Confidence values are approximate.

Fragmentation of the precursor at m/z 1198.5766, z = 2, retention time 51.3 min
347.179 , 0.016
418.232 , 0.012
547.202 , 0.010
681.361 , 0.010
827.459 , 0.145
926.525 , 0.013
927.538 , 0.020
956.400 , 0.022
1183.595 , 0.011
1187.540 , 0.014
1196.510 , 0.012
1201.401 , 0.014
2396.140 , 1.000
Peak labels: y4 418.232, y9 827.459, y10 926.525, b9 956.400, p 2396.140
Peptide: YGDAGTIYDAWEQVPGAALAEAK (prob. 0.60)

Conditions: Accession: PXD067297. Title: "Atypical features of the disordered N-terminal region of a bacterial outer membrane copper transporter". The specimen is from Caulobacter vibrioides NA1000. Experimental condition: strain: NA1000; medium: PYE. The proteins underwent trypsin digestion. Instrument | timsTOF Pro.